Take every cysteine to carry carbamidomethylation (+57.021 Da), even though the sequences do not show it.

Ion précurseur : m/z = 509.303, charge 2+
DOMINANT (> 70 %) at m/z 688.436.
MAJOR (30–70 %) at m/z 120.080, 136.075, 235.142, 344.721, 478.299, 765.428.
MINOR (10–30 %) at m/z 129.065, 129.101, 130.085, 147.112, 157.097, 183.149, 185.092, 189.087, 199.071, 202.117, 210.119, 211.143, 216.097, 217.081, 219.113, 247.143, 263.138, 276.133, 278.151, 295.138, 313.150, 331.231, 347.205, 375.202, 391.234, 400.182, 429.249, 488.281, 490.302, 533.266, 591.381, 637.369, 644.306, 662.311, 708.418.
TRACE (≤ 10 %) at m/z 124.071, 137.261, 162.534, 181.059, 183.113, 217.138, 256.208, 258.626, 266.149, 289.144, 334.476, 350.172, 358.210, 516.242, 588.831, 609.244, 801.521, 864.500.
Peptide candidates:
1) ESLPIFALK	99%
Modifications: none; Chemical formula: C49H80N10O13; Share of listed intensity explained: 37%; Bonds covered: 6 of 8; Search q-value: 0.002; Taxon: Caenorhabditis elegans; Measured neutral mass: 1016.591 Da; Order not shown by the fragments: E1-S2, A7-L8
Peak assignments:
120.080: immonium F
129.101: y1-H2O
130.085: y1-NH3
147.112: y1
189.087: a2
199.071: b2-H2O
217.081: b2
331.231: y3
344.721: y6²⁺
358.210: int. PIF
429.249: int. PIFA
478.299: y4
591.381: y5
688.436: y6
801.521: y7

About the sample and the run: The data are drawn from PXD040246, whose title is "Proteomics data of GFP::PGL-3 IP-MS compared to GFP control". The specimen is from Caenorhabditis elegans. Conditions of this sample: material: embryos; treatment: heat stress (26 °C); extract: GFP-Trap immunoprecipitation. Cleavage enzyme: trypsin. MS/MS on Orbitrap Exploris 480, fragmentation by HCD.